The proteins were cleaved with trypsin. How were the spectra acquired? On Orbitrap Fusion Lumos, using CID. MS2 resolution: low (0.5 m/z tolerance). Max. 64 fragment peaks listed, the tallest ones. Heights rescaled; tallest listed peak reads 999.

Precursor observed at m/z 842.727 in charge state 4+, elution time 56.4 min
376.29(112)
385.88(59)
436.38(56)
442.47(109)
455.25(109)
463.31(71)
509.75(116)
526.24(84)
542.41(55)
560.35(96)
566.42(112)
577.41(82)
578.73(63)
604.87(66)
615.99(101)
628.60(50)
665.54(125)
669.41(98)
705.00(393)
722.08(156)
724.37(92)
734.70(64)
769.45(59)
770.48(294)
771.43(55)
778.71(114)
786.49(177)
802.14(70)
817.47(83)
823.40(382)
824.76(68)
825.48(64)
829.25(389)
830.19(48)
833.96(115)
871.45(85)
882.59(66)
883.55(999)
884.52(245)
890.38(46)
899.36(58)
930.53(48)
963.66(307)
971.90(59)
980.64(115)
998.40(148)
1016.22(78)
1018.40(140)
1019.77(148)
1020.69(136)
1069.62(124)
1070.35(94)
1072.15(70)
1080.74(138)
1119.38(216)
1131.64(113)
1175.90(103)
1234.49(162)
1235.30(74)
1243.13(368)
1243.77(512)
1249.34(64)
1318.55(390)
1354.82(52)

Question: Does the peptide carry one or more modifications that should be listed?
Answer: Yes, it bears a TMT 6/10/11-plex tag on the N-terminus, oxidation on M22, oxidation on M23 and a TMT 6/10/11-plex tag on K26.

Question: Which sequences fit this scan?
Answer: [TMT6plex]-AASTPLLPEVEAYLQLLVVIFM[Oxidation]M[Oxidation]NSK[TMT6plex]
Assignment confidence: 0.99
Lower-ranked matches: nothing close

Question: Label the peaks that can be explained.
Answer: 376.29 y1, 436.38 y5^2, 442.47 b7^2, 463.31 y2, 509.75 y6^2, 542.41 b4-H2O, 560.35 b4, 566.42 y7^2, 577.41 y3, 615.99 y8^2, 665.54 y9^2, 705.00 b12^2, 722.08 y10^2, 724.37 y4, 770.48 b6, 771.43 b6+i, 778.71 y11^2, 786.49 b13^2, 871.45 y5, 883.55 b7, 884.52 b7+i, 899.36 y13^2, 963.66 b16^2, 980.64 b8 or y14^2, 1016.22 y15^2, 1018.40 y6, 1069.62 b18^2, 1080.74 y16^2, 1119.38 b19^2, 1131.64 y7, 1175.90 b20^2, 1243.13 y19^2, 1249.34 b21^2

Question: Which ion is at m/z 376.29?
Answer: m/z 376.29 is due to y1, that is, the last residue (K), charge 1+.

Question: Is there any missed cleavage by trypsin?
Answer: No missed sites.

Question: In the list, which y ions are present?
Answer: y1, y2, y3, y4, y5, y6, y7, y8, y9, y10, y11, y13, y15, y16 and y19.